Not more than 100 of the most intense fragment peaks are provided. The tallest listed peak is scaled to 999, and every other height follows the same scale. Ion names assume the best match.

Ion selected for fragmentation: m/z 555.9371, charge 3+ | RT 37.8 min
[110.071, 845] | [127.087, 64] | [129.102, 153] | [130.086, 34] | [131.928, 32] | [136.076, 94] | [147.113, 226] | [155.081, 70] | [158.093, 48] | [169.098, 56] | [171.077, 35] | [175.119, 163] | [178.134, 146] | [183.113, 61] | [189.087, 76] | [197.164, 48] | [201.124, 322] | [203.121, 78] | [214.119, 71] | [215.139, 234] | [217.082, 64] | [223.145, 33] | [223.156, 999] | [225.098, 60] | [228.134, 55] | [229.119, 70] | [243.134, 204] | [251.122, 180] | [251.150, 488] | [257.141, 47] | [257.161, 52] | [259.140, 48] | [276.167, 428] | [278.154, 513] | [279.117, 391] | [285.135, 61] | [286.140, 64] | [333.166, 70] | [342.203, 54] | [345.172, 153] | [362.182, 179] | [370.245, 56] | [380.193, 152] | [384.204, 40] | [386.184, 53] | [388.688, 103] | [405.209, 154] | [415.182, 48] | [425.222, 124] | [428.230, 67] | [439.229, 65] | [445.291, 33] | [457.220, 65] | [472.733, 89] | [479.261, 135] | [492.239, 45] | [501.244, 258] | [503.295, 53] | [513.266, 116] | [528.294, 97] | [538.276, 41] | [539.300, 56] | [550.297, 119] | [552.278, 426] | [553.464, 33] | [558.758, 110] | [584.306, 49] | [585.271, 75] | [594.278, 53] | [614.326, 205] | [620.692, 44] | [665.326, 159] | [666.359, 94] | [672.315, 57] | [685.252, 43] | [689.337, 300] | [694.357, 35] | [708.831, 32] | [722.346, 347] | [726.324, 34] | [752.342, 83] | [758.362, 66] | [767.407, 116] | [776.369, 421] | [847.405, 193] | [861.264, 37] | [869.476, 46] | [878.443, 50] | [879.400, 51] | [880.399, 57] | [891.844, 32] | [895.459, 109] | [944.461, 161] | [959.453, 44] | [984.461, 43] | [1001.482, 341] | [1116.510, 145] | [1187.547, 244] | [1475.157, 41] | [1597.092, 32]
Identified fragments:
175.12 y1
276.17 y2
405.21 y3
552.28 y4
689.34 y5
345.17 y5²⁺
776.37 y6
388.69 y6²⁺
847.41 y7
944.46 y8
472.73 y8²⁺
1001.48 y9
501.24 y9²⁺
1116.51 y10
558.76 y10²⁺
1187.55 y11
594.28 y11²⁺
251.15 b2
380.19 b3
479.26 b4
550.30 b5
665.33 b6
333.17 b6²⁺
722.35 b7
158.09 y1-NH3
259.14 y2-NH3
672.32 y5-NH3
758.36 y6-H2O
984.46 y9-NH3
492.24 y9-H2O²⁺
585.27 y11-H2O²⁺
362.18 b3-H2O
959.45 b10-H2O
223.16 a2
694.36 a7
127.09 internal-GP-CO
155.08 internal-GP
169.10 internal-PA
201.12 internal-EV-CO
215.14 internal-IE-CO
225.10 internal-SH
229.12 internal-EV
243.13 internal-IE
257.14 internal-HF-CO
285.14 internal-HF
286.14 internal-VAN[+0.9840]
342.20 internal-IEV
415.18 internal-EVAN[+0.9840]
110.07 imm. H
Top hit: HIEVAN[+0.9840]GPASHFETR
Reliability: 99%
Alternatives: none
Modified residues: deamidation on N6 | Formula: C72H108N22O24 | Monoisotopic mass: 1664.7907 Da | Bonds covered: 13 of 14 | Protein: Actin-binding protein WASF1 (WASF1, Q92558) | Residues: 224-238 | Organism: Homo sapiens | Residues whose order the peaks leave open: H1-I2

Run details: The sample was sourced from Homo sapiens. Protease for the digest: trypsin. The experiment used HCD for fragmentation.